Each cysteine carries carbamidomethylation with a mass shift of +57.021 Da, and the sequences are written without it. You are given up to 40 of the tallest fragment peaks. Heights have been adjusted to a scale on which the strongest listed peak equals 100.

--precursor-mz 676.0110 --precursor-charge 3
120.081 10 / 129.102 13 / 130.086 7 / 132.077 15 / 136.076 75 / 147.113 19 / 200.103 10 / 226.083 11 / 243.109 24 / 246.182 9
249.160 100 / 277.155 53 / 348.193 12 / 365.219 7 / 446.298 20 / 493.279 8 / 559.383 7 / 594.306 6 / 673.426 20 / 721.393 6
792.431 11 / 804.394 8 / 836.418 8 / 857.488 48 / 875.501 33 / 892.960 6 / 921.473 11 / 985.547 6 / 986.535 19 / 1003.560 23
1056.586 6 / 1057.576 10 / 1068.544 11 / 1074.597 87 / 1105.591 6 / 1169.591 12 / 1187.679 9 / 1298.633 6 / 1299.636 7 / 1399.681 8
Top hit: NQIGTLTETFEAVEM[+15.9949]AKK
Confidence: 99%
Molecular formula: C87H144N22O31S; Precursor mass error: +1.1 ppm; Bond coverage: 10 of 17
Labelled peaks:
147.113  y1
493.279  y4
721.393  y6
792.431  y7
921.473  y8
1068.544  y9
1169.591  y10
1298.633  y11
1399.681  y12
243.109  b2
129.102  y1-H2O
130.086  y1-NH3
1105.591  y10-CH4SO
226.083  b2-NH3
120.081  Imm-F
1299.636  y11 M+1

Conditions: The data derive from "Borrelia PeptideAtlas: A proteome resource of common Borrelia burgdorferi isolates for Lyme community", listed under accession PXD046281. The sample was prepared from Borreliella burgdorferi. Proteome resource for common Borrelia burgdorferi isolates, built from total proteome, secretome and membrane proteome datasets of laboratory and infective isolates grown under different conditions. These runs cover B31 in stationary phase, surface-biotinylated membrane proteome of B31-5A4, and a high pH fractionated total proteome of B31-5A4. Sample details: run type: fraction series; strain: B31-5A4; extract: total proteome, high pH reversed-phase fractionation; fraction: fraction 2.